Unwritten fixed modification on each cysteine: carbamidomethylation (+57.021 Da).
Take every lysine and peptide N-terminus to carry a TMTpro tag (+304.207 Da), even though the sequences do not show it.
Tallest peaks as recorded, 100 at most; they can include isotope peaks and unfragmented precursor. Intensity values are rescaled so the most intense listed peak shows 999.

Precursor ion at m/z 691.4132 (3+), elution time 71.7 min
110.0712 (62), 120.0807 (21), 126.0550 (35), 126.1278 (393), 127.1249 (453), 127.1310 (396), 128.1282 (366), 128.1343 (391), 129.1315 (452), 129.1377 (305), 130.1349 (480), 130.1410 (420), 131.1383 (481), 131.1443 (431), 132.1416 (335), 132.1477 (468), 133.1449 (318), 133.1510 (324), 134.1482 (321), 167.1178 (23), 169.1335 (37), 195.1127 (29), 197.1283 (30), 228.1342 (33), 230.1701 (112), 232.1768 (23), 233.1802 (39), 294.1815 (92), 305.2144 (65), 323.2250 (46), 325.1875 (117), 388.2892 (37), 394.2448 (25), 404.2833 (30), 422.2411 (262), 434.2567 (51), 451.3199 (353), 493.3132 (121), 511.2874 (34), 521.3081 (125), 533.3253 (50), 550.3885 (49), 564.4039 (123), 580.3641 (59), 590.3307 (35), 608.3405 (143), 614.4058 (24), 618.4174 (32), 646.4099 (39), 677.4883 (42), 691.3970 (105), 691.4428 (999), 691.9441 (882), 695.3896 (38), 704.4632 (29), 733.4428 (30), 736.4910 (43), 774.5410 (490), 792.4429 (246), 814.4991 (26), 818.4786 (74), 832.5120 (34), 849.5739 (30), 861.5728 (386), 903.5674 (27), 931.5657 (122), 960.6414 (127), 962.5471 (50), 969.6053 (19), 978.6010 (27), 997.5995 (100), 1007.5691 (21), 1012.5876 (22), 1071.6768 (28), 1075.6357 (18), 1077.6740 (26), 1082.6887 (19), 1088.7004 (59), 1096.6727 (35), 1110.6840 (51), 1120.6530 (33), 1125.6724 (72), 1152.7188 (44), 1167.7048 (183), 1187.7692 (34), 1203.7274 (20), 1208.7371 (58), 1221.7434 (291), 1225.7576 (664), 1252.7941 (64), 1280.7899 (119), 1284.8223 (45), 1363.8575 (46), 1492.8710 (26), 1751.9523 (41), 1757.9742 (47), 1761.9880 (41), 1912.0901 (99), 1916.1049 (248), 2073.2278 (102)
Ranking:
* KMEIGLPDEK (0.99)
Error: +0.4 ppm | Cleavages seen: 7 of 9 | Observed mass: 2071.218 Da | Specificity: one end was not made by the enzyme
Fragment ions: tag reporter 126.13, tag reporter 127.12, tag reporter 127.13, tag reporter 128.13, tag reporter 128.13, tag reporter 129.13, tag reporter 129.14, tag reporter 130.13, tag reporter 130.14, tag reporter 131.14, tag reporter 131.14, tag reporter 132.14, tag reporter 132.15, tag reporter 133.14, tag reporter 133.15, tag reporter 134.15, whole tag 305.21, y1 451.32, y2 580.36, y3 695.39, y4 792.44, y6 962.55, a3 969.61, b3 997.60, y7 1075.64, a4 1082.69, b4 1110.68, b5 1167.70, a6 1252.79, b6 1280.79, b8 1492.87

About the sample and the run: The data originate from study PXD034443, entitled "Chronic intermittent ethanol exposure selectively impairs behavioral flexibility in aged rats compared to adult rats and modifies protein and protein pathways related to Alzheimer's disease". In terms of species, the sample is from Rattus norvegicus. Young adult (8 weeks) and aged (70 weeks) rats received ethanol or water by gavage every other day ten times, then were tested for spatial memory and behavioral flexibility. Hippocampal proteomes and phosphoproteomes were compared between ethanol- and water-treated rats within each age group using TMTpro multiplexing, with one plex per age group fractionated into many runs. Sample details: material: hippocampus; time: young adult (8 weeks old at start); tmt mix: ethanol gavage and water gavage rats; fraction: 7. Digest: trypsin. Recorded on Q Exactive HF.